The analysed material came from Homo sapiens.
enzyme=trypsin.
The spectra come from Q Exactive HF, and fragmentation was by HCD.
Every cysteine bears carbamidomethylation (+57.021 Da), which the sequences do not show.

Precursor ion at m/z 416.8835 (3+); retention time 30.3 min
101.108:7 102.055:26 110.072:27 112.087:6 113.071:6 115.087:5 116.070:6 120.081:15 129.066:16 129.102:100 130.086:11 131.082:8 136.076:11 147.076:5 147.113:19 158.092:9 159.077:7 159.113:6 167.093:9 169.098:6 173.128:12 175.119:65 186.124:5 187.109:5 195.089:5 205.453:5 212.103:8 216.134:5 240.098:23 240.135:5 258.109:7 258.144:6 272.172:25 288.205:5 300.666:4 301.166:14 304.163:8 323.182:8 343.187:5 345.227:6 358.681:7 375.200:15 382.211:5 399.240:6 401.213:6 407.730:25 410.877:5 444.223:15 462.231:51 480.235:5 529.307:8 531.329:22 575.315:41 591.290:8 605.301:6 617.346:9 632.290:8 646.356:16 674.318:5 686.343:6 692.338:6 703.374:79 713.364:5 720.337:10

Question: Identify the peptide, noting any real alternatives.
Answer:
- GRTEFEKEPR (confident, 99%)

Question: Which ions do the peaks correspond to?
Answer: imm. K = 101.108 | imm. E = 102.055 | imm. R-NH3 = 112.087 | imm. F = 120.081 | b3++ = 158.092 | y1 = 175.119 | y2 = 272.172 | y3 = 401.213 | precursor-H2O+++ = 410.877 | b4 = 444.223 | b8-H2O++ = 480.235 | y4 = 529.307 | b5 = 591.290 | a6 = 692.338 | b6 = 720.337

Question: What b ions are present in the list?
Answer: b3, b4, b5 and b6.

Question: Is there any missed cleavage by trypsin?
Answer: The count is 2, after R2 and K7.

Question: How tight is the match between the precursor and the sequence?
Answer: The theoretical value, m/z 416.8826, yields a relative error of +2.3 ppm.